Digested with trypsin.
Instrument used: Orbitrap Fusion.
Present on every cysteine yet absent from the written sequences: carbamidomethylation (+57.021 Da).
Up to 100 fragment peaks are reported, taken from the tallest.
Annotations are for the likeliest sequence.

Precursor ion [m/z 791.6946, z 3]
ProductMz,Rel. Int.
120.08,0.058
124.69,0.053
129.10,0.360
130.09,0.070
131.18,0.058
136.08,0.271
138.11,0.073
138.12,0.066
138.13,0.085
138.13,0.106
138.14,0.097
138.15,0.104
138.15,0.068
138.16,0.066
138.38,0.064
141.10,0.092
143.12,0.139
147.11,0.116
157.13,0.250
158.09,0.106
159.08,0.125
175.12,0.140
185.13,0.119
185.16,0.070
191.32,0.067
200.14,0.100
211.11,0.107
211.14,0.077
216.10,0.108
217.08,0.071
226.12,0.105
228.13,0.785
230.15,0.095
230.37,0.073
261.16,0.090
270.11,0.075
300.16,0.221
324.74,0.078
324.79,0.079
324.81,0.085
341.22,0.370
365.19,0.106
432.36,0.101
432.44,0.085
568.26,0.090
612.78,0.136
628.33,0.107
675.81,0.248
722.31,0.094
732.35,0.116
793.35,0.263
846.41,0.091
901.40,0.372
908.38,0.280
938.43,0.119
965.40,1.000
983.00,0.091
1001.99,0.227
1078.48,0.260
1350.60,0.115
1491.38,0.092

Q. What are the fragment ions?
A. 147.11 y_1, 365.19 y_3, 722.31 y_6, 793.35 y_7, 908.38 y_8, 965.40 y_9, 1078.48 y_10, 228.13 b_2, 341.22 b_3, 628.33 b_6, 938.43 b_8, 129.10 y_1-H2O, 130.09 y_1-NH3, 230.15 y_2-CH4SO, 901.40 y_9-CH4SO, 211.11 b_2-NH3, 200.14 a_2, 157.13 int. LA-CO, 185.13 int. LA, 216.10 int. SQ, 217.08 int. DT, 300.16 int. LAD, 136.08 immonium Y

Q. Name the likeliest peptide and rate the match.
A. VQLADTYM[Oxidation]SQAALGDANQDAM[Oxidation]K, 99%

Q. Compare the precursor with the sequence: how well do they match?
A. theoretical_mz=791.6948; error=-0.2 ppm.